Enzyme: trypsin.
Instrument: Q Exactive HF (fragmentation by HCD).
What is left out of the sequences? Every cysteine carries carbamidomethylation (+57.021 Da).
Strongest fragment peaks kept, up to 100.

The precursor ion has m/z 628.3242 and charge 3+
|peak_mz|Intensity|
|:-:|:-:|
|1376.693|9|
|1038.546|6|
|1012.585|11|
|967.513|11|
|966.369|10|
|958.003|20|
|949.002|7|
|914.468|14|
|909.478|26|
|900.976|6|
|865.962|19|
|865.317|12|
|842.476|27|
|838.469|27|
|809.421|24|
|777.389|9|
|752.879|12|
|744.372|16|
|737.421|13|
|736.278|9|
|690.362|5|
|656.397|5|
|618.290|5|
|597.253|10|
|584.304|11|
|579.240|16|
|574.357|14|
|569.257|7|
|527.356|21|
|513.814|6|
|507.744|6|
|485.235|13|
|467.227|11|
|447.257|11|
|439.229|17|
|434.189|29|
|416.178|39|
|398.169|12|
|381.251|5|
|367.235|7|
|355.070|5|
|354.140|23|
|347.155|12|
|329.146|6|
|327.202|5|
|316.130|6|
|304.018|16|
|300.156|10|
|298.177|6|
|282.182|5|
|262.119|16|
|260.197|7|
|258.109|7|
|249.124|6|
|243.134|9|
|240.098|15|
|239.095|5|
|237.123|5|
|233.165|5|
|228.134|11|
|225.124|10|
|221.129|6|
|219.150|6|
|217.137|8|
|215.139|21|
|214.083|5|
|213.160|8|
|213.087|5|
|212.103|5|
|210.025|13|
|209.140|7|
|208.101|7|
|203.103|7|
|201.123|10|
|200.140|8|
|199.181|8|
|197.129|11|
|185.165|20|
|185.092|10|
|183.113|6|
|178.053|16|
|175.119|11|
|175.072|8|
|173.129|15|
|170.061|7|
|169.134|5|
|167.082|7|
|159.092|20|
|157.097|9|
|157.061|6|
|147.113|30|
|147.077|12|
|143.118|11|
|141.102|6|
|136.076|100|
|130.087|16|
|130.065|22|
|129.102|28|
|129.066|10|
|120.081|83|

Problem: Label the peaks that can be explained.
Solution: y1 = 147.11; y2 = 260.20; y5 = 574.36; y6 = 737.42; y7 = 838.47; y8 = 967.51; y9 = 1038.55; b2 = 258.11; b4 = 485.24; b5 = 584.30; y1-H2O = 129.10; y1-NH3 = 130.09; b2-H2O = 240.10; b3-H2O = 354.14; b4-H2O = 467.23; int. NIV = 327.20; int. NAET = 416.18; immonium F = 120.08; immonium Y = 136.08

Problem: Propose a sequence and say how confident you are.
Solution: EQNIVFNAETYSNLIK, 99%

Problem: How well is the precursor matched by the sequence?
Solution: Calc. m/z 628.3230, error +1.9 ppm.

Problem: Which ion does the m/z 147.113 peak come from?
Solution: At m/z 147.113: y1, corresponding to the last residue (K), charge 1+.

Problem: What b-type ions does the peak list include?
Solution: b2, b4 and b5.